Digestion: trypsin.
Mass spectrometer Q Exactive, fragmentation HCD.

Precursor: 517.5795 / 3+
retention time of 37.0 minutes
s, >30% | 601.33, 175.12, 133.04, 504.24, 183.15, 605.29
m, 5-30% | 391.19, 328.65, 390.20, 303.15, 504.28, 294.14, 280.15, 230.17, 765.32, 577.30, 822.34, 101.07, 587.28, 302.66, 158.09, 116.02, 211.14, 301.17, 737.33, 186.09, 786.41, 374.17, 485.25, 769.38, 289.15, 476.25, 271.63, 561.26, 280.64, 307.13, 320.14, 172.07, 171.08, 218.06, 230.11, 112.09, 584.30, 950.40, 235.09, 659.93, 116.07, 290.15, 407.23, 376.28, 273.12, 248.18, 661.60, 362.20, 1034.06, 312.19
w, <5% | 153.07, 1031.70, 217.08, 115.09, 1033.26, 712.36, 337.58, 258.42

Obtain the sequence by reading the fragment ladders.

Given a precursor m/z of 517.5795 and a charge of 3+, the neutral mass equals 1549.717 Da.

y-ion ladder, read starting at the C-terminus, from H2O plus a proton (19.018):
y1 175.12: +156.10 = R
y2 290.15: +115.03 = D
y3 391.19: +101.04 = T
y4 504.28: +113.09 = L/I
y5 601.33: +97.05 = P
y7 786.41: +185.08 = tentatively A + N, or G + Q, order unknown
From the last y ion to the whole peptide (MH+): 764.31 = residues left unassigned

Reading from the N-terminal end, the b series starts at a proton (1.007):
b1 390.20: +389.19 = C(+57.02) with the terminal +229.16
b2 504.24: +114.04 = N
b3 605.29: +101.05 = T
b4 765.32: +160.03 = C(+57.02)
b5 822.34: +57.02 = G
b6 950.40: +128.06 = Q

[TMT6plex]-C[Carbamidomethyl]NTC[Carbamidomethyl]GQPITDR is the matched peptide, and its calculated mass is 1549.718 Da. These steps cannot tell L from I.

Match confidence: confident
Fragment ions: y5 601.33 | y1 175.12 | imm. C(cam) 133.04 | b2 504.24 | internal PI-CO 183.15 | b3 605.29 | y3 391.19 | b1 390.20 | y4 504.28 | whole tag 230.17 | b4 765.32 | a3 577.30 | b5 822.34 | imm. Q 101.07 | b3-H2O 587.28 | y1-NH3 158.09 | internal PI 211.14 | y5²⁺ 301.17 | a4 737.33 | internal GQ 186.09 | y7 786.41 | y3-NH3 374.17 | y7-NH3 769.38 | a2 476.25 | internal C[Carbamidomethyl]G 218.06 | imm. R-NH3 112.09 | y5-NH3 584.30 | b6 950.40 | y2 290.15 | y2-NH3 273.12 | a1 362.20 | internal PIT 312.19 | internal TD 217.08 | y6-NH3 712.36